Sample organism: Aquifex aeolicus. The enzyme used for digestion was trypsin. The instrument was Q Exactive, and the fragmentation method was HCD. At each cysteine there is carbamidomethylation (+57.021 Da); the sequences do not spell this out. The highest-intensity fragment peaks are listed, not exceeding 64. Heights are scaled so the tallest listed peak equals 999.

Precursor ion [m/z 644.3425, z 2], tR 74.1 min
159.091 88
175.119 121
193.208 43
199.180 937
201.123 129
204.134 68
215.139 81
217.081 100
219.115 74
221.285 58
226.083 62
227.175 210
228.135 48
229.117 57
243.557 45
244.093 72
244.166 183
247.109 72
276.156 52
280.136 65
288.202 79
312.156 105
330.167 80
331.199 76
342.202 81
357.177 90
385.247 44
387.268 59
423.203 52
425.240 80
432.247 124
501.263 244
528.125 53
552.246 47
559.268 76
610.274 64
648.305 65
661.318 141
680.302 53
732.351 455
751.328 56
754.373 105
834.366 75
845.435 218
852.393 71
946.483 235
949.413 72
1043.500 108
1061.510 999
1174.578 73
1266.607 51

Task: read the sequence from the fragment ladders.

Taking the precursor at m/z 644.3425 with its charge of 2+, we get a neutral mass of 1286.670 Da.

y series, reading in from the C-terminus, initial value water plus a proton (19.018):
y2 244.166: +225.148 = possibly K + P
y3 331.199: +87.033 = S
y4 432.247: +101.048 = T
y6 661.318: +229.071 = possibly D + N
y7 732.351: +71.033 = A
y8 845.435: +113.084 = L/I
y9 946.483: +101.048 = T
y10 1061.510: +115.027 = D
What remains between the final y ion and the whole peptide (MH+)? 226.17 = tentatively L/I + L/I

Stepping through the b ions from the N-terminus, beginning from a proton (1.007):
b2 227.175: +226.168 = tentatively L/I + L/I
b3 342.202: +115.027 = D

These singly charged ions give only part of the sequence: (226.168 Da)DTLA(229.071 Da)TS(225.148 Da). Read L as L or I.

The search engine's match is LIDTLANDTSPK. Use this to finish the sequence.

The gap of 226.168 is LI, calculated 226.168.
The gap of 229.071 is ND, calculated 229.070.
The gap of 225.148 is PK, calculated 225.148.
Whole peptide: calculated 1286.672 Da, measured 1286.670.

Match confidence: 99%
Fragment matches: {"199.18": "a2", "201.12": "int ID-CO", "215.14": "int TL", "217.08": "int DT", "227.18": "b2", "229.12": "int ID", "244.17": "y2", "312.16": "int IDT-H2O", "330.17": "int IDT", "331.20": "y3", "342.20": "b3", "425.24": "b4-H2O", "432.25": "y4", "661.32": "y6", "732.35": "y7", "845.44": "y8", "946.48": "y9", "1043.50": "y10-H2O", "1061.51": "y10"}